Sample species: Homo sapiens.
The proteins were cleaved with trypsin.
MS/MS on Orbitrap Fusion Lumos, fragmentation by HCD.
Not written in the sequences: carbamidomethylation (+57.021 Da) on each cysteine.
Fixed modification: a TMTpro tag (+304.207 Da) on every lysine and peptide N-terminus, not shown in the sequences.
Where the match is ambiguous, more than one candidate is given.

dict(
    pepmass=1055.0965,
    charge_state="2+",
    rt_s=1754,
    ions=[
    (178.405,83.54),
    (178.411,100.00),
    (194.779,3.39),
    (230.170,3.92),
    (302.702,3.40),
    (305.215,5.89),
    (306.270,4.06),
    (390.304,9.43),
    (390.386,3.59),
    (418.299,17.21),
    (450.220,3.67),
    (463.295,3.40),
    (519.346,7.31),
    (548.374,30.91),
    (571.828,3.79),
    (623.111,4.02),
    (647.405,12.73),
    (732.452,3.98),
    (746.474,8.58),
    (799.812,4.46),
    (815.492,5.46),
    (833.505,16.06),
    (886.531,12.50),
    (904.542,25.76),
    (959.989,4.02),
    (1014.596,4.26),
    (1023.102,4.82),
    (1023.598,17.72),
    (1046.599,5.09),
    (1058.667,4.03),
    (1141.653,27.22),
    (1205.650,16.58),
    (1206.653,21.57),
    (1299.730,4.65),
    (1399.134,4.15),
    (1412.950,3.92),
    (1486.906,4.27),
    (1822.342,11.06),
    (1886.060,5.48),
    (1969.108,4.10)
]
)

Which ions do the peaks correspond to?
m/z 548.37: y2
m/z 1141.65: y9-CH4SO
m/z 904.54: b6
m/z 1206.65: y9 M+1
m/z 418.30: b1
m/z 1205.65: y9
m/z 833.51: b5
m/z 647.41: b3
m/z 886.53: b6-H2O
m/z 390.30: a1
m/z 746.47: b4
m/z 519.35: b2
m/z 305.22: tag ion
m/z 815.49: b5-H2O
m/z 1023.10: p-CH4SO^2
m/z 1299.73: y11-CH4SO

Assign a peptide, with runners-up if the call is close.
ITQVSAPPAGSM(+15.99)TPK (confidence 99%)

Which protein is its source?
PTB domain-containing engulfment adapter protein 1 (GULP1, Q9UBP9), residues 196 to 210.

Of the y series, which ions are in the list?
y2 and y9.

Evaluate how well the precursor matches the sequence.
Calculated m/z 1055.0971 implies an error of -0.6 ppm.